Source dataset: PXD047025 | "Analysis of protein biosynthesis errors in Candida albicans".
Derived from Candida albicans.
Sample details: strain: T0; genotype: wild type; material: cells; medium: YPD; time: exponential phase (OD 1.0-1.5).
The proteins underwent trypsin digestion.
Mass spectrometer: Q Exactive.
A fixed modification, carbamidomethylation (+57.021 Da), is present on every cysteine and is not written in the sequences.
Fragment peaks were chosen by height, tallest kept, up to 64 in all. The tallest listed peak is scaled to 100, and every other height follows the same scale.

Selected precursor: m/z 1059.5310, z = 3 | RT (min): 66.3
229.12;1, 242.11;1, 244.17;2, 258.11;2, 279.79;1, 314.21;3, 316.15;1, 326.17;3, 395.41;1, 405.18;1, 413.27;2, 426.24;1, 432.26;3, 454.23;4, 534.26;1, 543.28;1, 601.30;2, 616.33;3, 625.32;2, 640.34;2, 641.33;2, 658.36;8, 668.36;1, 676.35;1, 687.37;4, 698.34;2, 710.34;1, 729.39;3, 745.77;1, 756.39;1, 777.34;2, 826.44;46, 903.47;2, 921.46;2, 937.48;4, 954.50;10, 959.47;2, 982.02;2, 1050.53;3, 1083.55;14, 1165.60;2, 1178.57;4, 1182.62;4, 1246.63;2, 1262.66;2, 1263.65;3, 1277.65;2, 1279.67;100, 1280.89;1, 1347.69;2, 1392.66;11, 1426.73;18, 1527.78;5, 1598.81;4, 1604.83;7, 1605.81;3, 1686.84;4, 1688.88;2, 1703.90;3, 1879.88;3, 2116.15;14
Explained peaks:
432.26  y4
658.36  y6 +PE
729.39  y7 +A
826.44  y8 +P
954.50  y9 +Q
1083.55  y10 +E
1182.62  y11 +V
1279.67  y12 +P
640.34  y12(2+)
1426.73  y13 +F
1527.78  y14 +T
1598.81  y15 +A
959.47  y27(3+)
616.33  b6
687.37  b7 +A
921.46  b9 +SF
1178.57  b11 +EQ
1277.65  b12 +V
1392.66  b13 +D
543.28  y5-H2O
641.33  y6-NH3
937.48  y9-NH3
1165.60  y11-NH3
1262.66  y12-NH3
756.39  b8-H2O
903.47  b9-H2O
229.12  int(EV)
258.11  int(EQ)
316.15  int(SEV)
326.17  int(PVE)
405.18  int(FEQ)
454.23  int(PVEQ)
1263.65  y12-NH3 M+1
ID: TKASEVASFEQVDVSATFPVEQPAPESGLR
Assignment confidence: 0.99
Modifications: none; Intensity explained: 79%; From protein: Large ribosomal subunit protein eL13 (RPL13, O59931); Residues: 130-159; Organism: Candida albicans; Residues whose order the peaks leave open: T1-A3, S4-V6, S8-F9, E10-Q11, V14-S15, P25-E26, S27-R30